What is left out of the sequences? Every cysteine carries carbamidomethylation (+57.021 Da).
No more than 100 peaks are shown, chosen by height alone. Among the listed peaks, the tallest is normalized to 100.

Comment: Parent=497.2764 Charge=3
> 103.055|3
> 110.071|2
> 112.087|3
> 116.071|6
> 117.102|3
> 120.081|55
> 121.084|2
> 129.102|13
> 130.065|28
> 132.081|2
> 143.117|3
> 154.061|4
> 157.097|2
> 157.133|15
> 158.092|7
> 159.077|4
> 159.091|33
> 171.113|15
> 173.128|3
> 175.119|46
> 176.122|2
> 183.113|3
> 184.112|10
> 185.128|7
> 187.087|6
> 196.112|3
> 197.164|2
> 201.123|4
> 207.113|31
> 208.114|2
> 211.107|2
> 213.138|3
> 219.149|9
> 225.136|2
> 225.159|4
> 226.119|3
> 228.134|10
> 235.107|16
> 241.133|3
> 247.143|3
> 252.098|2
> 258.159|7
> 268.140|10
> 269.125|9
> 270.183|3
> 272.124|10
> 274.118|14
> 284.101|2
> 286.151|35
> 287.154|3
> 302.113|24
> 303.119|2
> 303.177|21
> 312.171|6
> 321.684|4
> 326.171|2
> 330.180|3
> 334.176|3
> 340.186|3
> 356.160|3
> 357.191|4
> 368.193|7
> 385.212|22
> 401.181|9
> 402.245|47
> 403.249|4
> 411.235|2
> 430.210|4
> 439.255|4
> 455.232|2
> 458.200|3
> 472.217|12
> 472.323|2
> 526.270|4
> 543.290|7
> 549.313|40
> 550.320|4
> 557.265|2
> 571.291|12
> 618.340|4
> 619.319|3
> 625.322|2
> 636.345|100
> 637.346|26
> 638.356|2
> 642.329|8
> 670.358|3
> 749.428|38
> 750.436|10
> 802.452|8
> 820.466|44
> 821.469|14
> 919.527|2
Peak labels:
- y1 +R, 175.119
- y2 +Q, 303.177
- y3 +V, 402.245
- y4 +F, 549.313
- y5 +S, 636.345
- y6 +L, 749.428
- y7 +A, 820.466
- y8 +V, 919.527
- b2 +LG, 171.113
- b3 +V, 270.183
- b4 +D, 385.212
- b5 +W, 571.291
- b6 +V, 670.358
- y1-NH3, 158.092
- y2-NH3, 286.151
- y5-H2O, 618.340
- y5-NH3, 619.319
- y7-H2O, 802.452
- a2, 143.117
- a5, 543.290
- int. GV-CO, 129.102
- int. GV, 157.097
- int. AL-CO, 157.133
- int. LS-CO, 173.128
- int. LS-H2O, 183.113
- int. AL, 185.128
- int. LS, 201.123
- int. SF-CO, 207.113
- int. FV-CO, 219.149
- int. VQ, 228.134
- int. SF, 235.107
- int. FV, 247.143
- int. GVD, 272.124
- int. DW-CO, 274.118
- int. DW, 302.113
- int. SFV, 334.176
- int. WVA, 357.191
- int. VDW, 401.181
- int. GVDW, 458.200
- int. DWVA, 472.217
- immonium R-NH3, 112.087
- immonium F, 120.081
- immonium W, 159.091
- immonium F isotope, 121.084
- y1 isotope, 176.122
- int. SF-CO isotope, 208.114
- y2-NH3 isotope, 287.154
- int. DW isotope, 303.119
- y3 isotope, 403.249
- y4 isotope, 550.320
- y5 isotope, 637.346
- y6 isotope, 750.436
- y7 isotope, 821.469
Peptide call: LGVDWVALSFVQR
Chance of being right: 99%
Lower-ranked matches: none
Modified residues: none | Monoisotopic mass: 1488.8089 Da | Mass error: -1.0 ppm | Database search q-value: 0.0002 | Neutral mass: 1488.807 Da

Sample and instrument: This sample is of Hyphomicrobium sp. MC8b origin. Differential label-free shotgun proteomics of the unsequenced dichloromethane-degrading bacterium Hyphomicrobium sp. MC8b grown with dichloromethane or methanol as sole carbon source (five biological replicates each in the study), searched against a pan-proteome database of 13 Hyphomicrobium genomes. The aim was to identify proteins needed for dichloromethane degradation, notably the DcmA dehalogenase. Experimental condition: strain: MC8b; material: cells; medium: mineral minimal medium; time: exponential phase; genome: PRJEB40967. Protease: trypsin. Spectrometer: Q Exactive HF.